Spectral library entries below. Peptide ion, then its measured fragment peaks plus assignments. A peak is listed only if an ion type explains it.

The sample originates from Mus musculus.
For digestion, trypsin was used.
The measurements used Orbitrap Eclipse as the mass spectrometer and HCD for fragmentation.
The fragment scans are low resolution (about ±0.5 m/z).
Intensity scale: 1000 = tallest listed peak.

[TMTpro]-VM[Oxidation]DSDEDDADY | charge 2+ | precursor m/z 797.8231
* mz: 404.4, int: 1000 b(1)
* mz: 868.7, int: 909 b(5)
* mz: 551.5, int: 739 b(2)
* mz: 753.5, int: 587 b(4)
* mz: 376.3, int: 464 a(1)
* mz: 297.1, int: 454 y(2)
* mz: 666.4, int: 435 b(3)
* mz: 1227.8, int: 352 b(8)
* mz: 1112.6, int: 331 b(7)
* mz: 788.9, int: 90 precursor-H2O(2+)
* mz: 279.1, int: 78 y(2)-H2O
Match confidence: 0.99

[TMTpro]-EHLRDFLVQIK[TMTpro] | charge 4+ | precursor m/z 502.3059
* mz: 608.5, int: 1000 b(7)(2+)
* mz: 451.4, int: 608 y(1)
* mz: 658.2, int: 582 b(8)(2+)
* mz: 552.0, int: 452 b(6)(2+)
* mz: 564.5, int: 311 y(2)
* mz: 722.3, int: 287 b(9)(2+)
* mz: 478.4, int: 157 b(5)(2+)
* mz: 675.5, int: 142 y(3)-NH3
* mz: 396.6, int: 119 y(4)(2+)
* mz: 368.3, int: 81 b(6)(3+)
* mz: 452.4, int: 77 y(1) iso1
* mz: 666.6, int: 71 b(3)-H2O
* mz: 692.6, int: 67 y(3)
* mz: 565.7, int: 44 y(2) iso1
* mz: 1216.0, int: 30 b(7)
* mz: 676.6, int: 25 y(3)-NH3 iso1
* mz: 226.2, int: 21 y(1)(2+)
* mz: 1216.8, int: 13 b(7) iso1
Match confidence: 0.99

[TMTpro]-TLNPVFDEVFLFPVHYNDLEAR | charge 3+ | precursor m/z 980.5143
* mz: 633.5, int: 1000 b(3)
* mz: 415.5, int: 733 b(5)(2+)
* mz: 1213.9, int: 672 y(10)
* mz: 829.9, int: 445 b(5)
* mz: 634.5, int: 354 b(3) iso1
* mz: 1017.6, int: 240 y(8)
* mz: 611.2, int: 230 b(8)(2+) or y(15)-H2O(3+)
* mz: 488.7, int: 205 y(4)
* mz: 1360.9, int: 195 y(11)
* mz: 246.2, int: 192 y(2)
* mz: 1116.8, int: 154 y(9)
* mz: 1220.9, int: 151 b(8)
* mz: 880.5, int: 147 y(7)
* mz: 509.4, int: 126 y(8)(2+)
* mz: 1018.6, int: 120 y(8) iso1
* mz: 406.4, int: 118 b(1)
* mz: 519.8, int: 117 b(2)
* mz: 681.0, int: 115 y(11)(2+)
* mz: 976.9, int: 109 b(6)
* mz: 1319.9, int: 89 b(9)
* mz: 1117.8, int: 59 y(9) iso1
* mz: 830.8, int: 56 b(5) iso1
* mz: 730.5, int: 50 b(4)
Match confidence: 0.99

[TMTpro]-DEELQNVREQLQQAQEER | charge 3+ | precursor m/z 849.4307
* mz: 1064.2, int: 1000 y(17)(2+)
* mz: 304.2, int: 876 y(2)
* mz: 1122.5, int: 624 b(16)(2+)
* mz: 678.5, int: 596 b(3)
* mz: 791.7, int: 374 b(4)
* mz: 958.4, int: 359 b(13)(2+)
* mz: 1258.9, int: 310 y(10)
* mz: 1001.8, int: 270 y(8)
* mz: 420.3, int: 265 b(1)
* mz: 760.7, int: 252 y(6)
* mz: 830.1, int: 237 b(11)(2+)
* mz: 894.2, int: 226 b(12)(2+)
* mz: 888.6, int: 215 y(7)
* mz: 645.2, int: 203 b(8)(2+)
* mz: 1397.9, int: 202 y(11)-NH3
* mz: 1259.8, int: 198 y(10) iso1
* mz: 1129.7, int: 164 y(9)
* mz: 549.6, int: 158 b(2)
* mz: 1002.9, int: 134 y(8) iso1
* mz: 889.5, int: 128 y(7) iso1
Match confidence: 0.99